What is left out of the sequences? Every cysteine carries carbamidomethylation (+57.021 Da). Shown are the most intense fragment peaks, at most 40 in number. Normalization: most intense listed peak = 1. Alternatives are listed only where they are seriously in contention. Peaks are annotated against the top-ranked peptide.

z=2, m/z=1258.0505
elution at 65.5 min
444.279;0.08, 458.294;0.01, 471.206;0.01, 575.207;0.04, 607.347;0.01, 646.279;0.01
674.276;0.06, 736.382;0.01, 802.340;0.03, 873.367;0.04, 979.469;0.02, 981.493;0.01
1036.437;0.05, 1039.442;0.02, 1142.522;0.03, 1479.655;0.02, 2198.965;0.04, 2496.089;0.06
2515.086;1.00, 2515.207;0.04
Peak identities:
444.279  y4
607.347  y5
736.382  y6
979.469  y9
1142.522  y10
1479.655  y13
2198.965  y19
575.207  b5
674.276  b6
802.340  b7
873.367  b8
1036.437  b9
646.279  a6
2515.086  p
Proposed peptides:
1. GCVEEVQAYSSYYGDAEYPVTK, 99%
Modified residues: only the fixed ones
Calculated monoisotopic mass: 2514.0897 Da
Intensity explained: 91%
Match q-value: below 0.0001
Observed mass: 2514.086 Da

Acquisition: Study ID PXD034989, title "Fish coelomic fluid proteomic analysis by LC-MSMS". Digestion enzyme: trypsin. Spectrometer: timsTOF Pro.